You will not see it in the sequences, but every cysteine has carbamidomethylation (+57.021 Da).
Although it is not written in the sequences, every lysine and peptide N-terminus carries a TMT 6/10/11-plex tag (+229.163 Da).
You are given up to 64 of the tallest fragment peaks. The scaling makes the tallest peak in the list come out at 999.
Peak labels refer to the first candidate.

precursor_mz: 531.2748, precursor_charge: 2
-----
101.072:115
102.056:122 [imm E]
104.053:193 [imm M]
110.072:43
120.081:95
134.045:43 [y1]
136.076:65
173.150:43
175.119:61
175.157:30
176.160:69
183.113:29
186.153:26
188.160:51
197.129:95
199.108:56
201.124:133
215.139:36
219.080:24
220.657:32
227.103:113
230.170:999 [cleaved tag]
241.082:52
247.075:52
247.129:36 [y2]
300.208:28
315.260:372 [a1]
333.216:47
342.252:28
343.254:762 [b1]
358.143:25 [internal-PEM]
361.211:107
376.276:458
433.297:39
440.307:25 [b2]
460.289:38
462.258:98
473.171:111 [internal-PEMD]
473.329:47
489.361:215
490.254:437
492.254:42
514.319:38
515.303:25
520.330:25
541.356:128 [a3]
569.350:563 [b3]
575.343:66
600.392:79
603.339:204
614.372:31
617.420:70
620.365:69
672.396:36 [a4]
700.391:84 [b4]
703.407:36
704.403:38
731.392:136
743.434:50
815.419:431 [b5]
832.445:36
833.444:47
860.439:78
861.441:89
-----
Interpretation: LPEMDID
ID confidence: good, 95%
Could also be: none in contention
Molecular formula: C43[13C]4H77N8[15N]O16S | Mass error: +3.5 ppm | Matched intensity: 50% | Backbone bonds with an ion: 6 of 6
Probably mixed in: MELQEIQLK (3+), giving y1 376.276, y2 489.361, b2 490.254, b3 603.339, y3 617.420, b4 731.392, b5 860.439

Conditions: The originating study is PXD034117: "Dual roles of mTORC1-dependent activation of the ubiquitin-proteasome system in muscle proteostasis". This sample is of Mus musculus origin. Proteomics of mouse muscle with chronic mTORC1 stimulation through muscle-specific Tsc1 deletion, with or without PKB/Akt stimulation, compared with controls. The study tests how mTORC1 drives ubiquitin-proteasome system stimulation and muscle atrophy. Experimental condition: material: skeletal muscle. Cleaved with trypsin. For these measurements the instrument was Q Exactive HF.